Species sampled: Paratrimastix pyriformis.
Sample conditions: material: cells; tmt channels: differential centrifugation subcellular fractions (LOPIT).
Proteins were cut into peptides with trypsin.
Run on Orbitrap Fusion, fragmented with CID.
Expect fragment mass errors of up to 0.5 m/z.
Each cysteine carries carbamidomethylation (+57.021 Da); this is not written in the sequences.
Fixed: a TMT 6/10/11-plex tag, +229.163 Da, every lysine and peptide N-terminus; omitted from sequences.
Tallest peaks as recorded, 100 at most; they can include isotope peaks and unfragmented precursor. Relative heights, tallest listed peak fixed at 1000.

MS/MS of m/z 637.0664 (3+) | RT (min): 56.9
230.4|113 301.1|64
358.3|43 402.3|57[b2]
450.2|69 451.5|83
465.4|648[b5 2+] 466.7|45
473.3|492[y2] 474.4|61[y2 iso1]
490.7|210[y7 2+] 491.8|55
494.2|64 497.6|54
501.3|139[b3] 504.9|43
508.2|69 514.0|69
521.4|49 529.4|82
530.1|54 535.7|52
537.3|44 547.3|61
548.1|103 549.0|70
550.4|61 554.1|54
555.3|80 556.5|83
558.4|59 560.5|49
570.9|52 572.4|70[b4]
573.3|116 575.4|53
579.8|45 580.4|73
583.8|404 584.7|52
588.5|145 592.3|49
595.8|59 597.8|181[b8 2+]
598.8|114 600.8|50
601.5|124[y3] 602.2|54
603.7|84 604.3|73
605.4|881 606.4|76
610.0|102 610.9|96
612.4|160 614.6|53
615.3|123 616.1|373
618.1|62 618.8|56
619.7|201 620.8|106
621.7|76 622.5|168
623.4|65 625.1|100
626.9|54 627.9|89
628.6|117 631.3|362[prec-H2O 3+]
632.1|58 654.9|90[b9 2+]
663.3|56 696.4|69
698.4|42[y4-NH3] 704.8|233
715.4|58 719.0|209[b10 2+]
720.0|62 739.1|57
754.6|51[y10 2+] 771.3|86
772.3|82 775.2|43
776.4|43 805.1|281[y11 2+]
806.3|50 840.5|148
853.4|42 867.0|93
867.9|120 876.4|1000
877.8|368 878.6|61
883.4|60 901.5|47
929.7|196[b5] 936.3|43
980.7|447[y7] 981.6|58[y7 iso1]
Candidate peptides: {"ATVAKPPANQPK": "confident"}
Elemental formula: C78[13C]12H152N19[15N]3O22
Error: +0.4 ppm
Matched intensity: 29%
Bond coverage: 8 of 11
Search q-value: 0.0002
Protein match: Uncharacterized protein (PAPYR_10929, A0ABQ8U7J3)
Measured neutral mass: 1908.177 Da
Order taken from the database: P6-A8, P11-K12